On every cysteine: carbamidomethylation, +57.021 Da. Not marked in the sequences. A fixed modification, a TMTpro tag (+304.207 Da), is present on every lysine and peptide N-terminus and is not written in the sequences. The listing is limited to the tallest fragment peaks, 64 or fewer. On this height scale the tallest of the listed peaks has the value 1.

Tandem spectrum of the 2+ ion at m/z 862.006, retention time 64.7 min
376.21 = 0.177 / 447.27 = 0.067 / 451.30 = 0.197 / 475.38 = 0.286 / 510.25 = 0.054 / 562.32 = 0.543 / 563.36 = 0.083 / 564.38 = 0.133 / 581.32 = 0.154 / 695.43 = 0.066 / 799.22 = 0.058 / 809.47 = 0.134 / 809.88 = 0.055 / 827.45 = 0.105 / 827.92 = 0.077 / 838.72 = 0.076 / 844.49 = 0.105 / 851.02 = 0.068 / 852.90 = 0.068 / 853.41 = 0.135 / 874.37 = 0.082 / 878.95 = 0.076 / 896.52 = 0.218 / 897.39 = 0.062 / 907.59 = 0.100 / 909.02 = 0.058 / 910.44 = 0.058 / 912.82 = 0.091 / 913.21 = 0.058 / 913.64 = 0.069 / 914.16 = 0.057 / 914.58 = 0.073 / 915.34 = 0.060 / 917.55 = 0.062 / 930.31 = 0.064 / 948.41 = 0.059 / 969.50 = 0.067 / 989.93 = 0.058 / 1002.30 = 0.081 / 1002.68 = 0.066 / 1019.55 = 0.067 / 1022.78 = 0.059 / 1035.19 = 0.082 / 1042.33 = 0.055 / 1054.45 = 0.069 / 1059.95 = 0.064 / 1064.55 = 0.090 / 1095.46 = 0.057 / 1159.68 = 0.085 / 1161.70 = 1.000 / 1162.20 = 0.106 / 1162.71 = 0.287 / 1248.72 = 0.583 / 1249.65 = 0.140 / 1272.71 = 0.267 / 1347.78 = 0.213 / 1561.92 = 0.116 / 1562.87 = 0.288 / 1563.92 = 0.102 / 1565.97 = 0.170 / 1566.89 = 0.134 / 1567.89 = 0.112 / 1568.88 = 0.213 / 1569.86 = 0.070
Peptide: AVSPPASNMLK
Estimated confidence: very strong
Modified residues: only the fixed ones
Calculated mass: 1721.9995 Da
Intensity explained: 55%
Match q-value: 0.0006
Neutral mass: 1721.997 Da
Stretches of unproven order: P5-A6
Matched peaks:
- 376.21: b1
- 447.27: a2
- 451.30: y1
- 475.38: b2
- 562.32: b3
- 563.36: b3+i
- 564.38: y2
- 581.32: y8(2+)
- 695.43: y3
- 809.47: y4
- 827.45: b6
- 852.90: parent-H2O(2+)
- 896.52: y5
- 897.39: y5+i
- 914.58: b7
- 1064.55: y7
- 1159.68: b9
- 1161.70: y8
- 1248.72: y9
- 1249.65: y9+i
- 1272.71: b10
- 1347.78: y10

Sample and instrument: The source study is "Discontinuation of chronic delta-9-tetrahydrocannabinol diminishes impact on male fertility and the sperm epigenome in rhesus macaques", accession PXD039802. Organism: Macaca mulatta. Conditions of this sample: run type: fraction series; material: seminal fluid; mixed conditions: pre-THC, moderate THC, heavy THC and post-discontinuation samples plus pooled reference. The digest was prepared with trypsin. Instrument used: Orbitrap Fusion. Fragment masses are of low resolution, good to about 0.5 m/z.